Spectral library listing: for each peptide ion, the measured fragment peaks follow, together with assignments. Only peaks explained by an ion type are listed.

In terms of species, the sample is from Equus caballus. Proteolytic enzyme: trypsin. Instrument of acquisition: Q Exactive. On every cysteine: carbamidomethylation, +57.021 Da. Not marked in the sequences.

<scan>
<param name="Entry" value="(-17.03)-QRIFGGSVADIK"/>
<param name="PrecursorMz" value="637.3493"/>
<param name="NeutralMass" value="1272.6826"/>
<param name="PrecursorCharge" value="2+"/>
<Mz>101.07 120.08 129.10 130.09 147.11 159.08 187.07 187.11 201.12 229.12 242.19 260.20 268.14 364.20 375.22 642.33 711.36 729.37 800.44 828.44 871.48 899.47 1014.50</Mz>
<relInt>7 28 92 51 75 19 16 9 12 6 6 47 12 6 5 5 9 19 10 11 8 6 100</relInt>
<annotation>"Q immonium" "F immonium" "y1-18" "y1-17" "y1" "internal-AD-28" "internal-AD" "internal-SV" "internal-DI-28" "internal-DI" "y2-18" "y2" "b2" "b3-17" "y3" "b6" "b7-18" "b7" "a8" "b8" "a9" "b9" "b10"</annotation>
</scan>
How sure: high, 99%